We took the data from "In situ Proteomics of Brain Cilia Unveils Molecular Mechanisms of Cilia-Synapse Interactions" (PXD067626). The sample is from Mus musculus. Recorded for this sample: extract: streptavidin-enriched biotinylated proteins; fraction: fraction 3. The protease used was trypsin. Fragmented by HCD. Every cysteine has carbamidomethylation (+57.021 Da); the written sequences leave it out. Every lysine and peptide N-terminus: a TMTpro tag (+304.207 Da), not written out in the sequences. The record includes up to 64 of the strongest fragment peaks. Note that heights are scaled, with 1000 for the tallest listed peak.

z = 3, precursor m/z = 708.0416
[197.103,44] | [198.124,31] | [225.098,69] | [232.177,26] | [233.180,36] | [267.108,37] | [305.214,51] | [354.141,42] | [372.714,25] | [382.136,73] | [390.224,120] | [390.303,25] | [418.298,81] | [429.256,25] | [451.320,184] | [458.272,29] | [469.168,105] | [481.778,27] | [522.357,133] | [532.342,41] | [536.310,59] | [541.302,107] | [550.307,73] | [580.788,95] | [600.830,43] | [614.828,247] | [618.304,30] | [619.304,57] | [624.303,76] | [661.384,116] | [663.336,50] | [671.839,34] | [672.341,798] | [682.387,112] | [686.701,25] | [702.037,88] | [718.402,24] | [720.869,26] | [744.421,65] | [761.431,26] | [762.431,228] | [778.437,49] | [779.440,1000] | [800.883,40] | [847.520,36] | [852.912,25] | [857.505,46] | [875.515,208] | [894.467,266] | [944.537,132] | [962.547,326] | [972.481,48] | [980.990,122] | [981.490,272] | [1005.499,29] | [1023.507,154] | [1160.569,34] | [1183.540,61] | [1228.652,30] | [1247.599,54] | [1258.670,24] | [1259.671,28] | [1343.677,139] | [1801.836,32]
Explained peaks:
197.103 int(SH-CO)
225.098 int(SH)
267.108 int(HE)
305.214 tag ion
354.141 int(SHE)
382.136 int(HED)
390.224 y4(2+)
390.303 a1
418.298 b1
451.320 y1
469.168 int(SHED)
522.357 y2
532.342 b2
541.302 b7-H2O(2+)
550.307 b7(2+)
580.788 y7(2+)
614.828 b8(2+)
624.303 y8(2+)
661.384 b3
663.336 b9-H2O(2+)
671.839 y9-H2O(2+)
672.341 b9(2+)
682.387 y3
702.037 precursor-H2O(3+)
720.869 b10(2+)
744.421 b4-H2O
761.431 y4-H2O
762.431 b4
779.440 y4
800.883 b11(2+)
847.520 a5
852.912 y12(2+)
857.505 b5-H2O
875.515 b5
894.467 y5
944.537 b6-H2O
962.547 b6
1005.499 y6-H2O
1023.507 y6
1160.569 y7
1228.652 b8
1247.599 y8
1343.677 b9
Ranking:
1. INETISHEDPCAK (99%)
Modified residues: only the fixed ones | Elemental formula: C78[13C]14H150N20[15N]4O30S | Monoisotopic mass: 2121.1021 Da | Mass error: +0.4 ppm | Bond coverage: 12 of 12 | Source protein: Ran-binding protein 6 (Ranbp6, Q8BIV3) | Location: 1055-1067 | Observed mass: 2121.103 Da | Order taken from the database: none